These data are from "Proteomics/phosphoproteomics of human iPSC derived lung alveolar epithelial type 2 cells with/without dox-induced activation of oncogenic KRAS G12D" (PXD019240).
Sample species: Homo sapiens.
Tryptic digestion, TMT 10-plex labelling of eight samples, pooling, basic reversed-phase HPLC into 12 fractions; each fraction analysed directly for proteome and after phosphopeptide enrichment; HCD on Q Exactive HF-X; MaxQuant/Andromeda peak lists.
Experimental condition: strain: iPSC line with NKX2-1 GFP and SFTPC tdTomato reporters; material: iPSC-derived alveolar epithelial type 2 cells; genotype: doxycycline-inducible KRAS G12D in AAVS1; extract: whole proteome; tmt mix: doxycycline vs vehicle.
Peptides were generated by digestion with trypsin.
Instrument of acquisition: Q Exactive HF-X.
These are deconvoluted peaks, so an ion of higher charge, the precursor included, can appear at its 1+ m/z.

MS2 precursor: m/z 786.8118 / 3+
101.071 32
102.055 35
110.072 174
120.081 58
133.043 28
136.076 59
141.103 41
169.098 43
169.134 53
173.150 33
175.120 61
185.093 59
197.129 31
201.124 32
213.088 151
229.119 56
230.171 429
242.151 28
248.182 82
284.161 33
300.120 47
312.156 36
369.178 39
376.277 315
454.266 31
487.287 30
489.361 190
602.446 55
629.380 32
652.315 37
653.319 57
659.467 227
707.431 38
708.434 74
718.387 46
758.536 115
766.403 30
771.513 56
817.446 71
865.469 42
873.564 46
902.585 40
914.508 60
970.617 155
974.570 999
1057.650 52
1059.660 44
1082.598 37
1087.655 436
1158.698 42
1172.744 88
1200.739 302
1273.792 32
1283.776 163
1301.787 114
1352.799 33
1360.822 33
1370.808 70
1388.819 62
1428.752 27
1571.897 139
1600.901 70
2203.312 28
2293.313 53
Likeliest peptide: [TMT6plex]-AK[TMT6plex]NSDLLTSPDVGLLK[TMT6plex]
Posterior probability: 0.99
Competing matches: nothing close
PTMs: a TMT 6/10/11-plex tag on the N-terminus, a TMT 6/10/11-plex tag on K2 and a TMT 6/10/11-plex tag on K16
Elemental formula: C97[13C]12H187N22[15N]3O31
Monoisotopic mass: 2357.4138 Da
Mass error: -0.1 ppm
Backbone bonds with an ion: 11 of 15
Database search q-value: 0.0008
Neutral mass: 2357.414 Da
Stretches of unproven order: A1-D5
Peaks accounted for:
101.071 32 unknown
102.055 35 unknown
110.072 174 unknown
120.081 58 unknown
133.043 28 unknown
136.076 59 unknown
141.103 41 unknown
169.098 43 unknown
169.134 53 unknown
173.150 33 unknown
175.120 61 unknown
185.093 59 internal-SP
197.129 31 unknown
201.124 32 internal-DL-CO
213.088 151 internal-PD
229.119 56 internal-DL
230.171 429 whole tag
242.151 28 unknown
248.182 82 unknown
284.161 33 unknown
300.120 47 internal-SPD
312.156 36 internal-PDV
369.178 39 internal-PDVG
376.277 315 y1
454.266 31 unknown
487.287 30 unknown
489.361 190 y2
602.446 55 y3
629.380 32 unknown
652.315 37 unknown
653.319 57 unknown
659.467 227 y4
707.431 38 unknown
708.434 74 unknown
718.387 46 unknown
758.536 115 y5
766.403 30 unknown
771.513 56 unknown
817.446 71 unknown
865.469 42 unknown
873.564 46 y6
902.585 40 unknown
914.508 60 unknown
970.617 155 y7
974.570 999 b5
1057.650 52 y8
1059.660 44 a6
1082.598 37 unknown
1087.655 436 b6
1158.698 42 y9
1172.744 88 a7
1200.739 302 b7
1273.792 32 a8
1283.776 163 b8-H2O
1301.787 114 b8
1352.799 33 unknown
1360.822 33 a9
1370.808 70 b9-H2O
1388.819 62 b9
1428.752 27 unknown
1571.897 139 unknown
1600.901 70 b11
2203.312 28 unknown
2293.313 53 unknown